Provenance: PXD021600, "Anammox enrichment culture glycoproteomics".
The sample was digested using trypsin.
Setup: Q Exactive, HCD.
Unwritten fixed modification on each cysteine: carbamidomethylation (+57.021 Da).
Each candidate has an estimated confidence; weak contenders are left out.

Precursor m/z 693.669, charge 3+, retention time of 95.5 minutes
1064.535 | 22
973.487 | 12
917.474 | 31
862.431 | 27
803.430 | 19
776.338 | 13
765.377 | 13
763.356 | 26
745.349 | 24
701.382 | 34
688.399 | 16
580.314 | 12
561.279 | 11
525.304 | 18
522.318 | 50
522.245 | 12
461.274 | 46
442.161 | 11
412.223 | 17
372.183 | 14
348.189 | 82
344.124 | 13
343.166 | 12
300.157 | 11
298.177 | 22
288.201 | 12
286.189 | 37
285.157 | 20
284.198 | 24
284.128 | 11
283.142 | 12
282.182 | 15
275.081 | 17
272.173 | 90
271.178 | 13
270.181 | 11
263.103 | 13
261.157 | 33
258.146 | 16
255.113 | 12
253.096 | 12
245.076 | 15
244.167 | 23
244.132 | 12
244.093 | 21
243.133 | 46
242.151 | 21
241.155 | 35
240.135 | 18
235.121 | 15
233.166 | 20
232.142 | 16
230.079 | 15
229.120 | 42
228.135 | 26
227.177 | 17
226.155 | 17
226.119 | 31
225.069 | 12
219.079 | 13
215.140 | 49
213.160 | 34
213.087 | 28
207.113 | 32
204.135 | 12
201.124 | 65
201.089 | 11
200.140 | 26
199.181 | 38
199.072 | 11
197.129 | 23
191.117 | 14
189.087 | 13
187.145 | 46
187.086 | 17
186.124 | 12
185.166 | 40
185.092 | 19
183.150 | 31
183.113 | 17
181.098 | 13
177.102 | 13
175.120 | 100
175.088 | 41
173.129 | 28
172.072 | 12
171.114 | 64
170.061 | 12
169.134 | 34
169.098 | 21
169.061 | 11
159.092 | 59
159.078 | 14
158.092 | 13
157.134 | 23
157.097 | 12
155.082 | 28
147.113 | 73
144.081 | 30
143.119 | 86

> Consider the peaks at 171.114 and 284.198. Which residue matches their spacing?
The interval measures 113.084 and matches leucine or isoleucine (L/I), residue mass 113.084.

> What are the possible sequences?
GLLEEACNQFNDNLLSNK
Certainty: confident

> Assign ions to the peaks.
147.113: y1, 261.157: y2, 348.189: y3, 461.274: y4, 688.399: y6, 803.430: y7, 917.474: y8, 1064.535: y9, 171.114: b2, 284.198: b3, 244.132: y2-NH3, 143.119: a2

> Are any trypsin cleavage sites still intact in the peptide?
No missed sites.

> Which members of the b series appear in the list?
b2 and b3.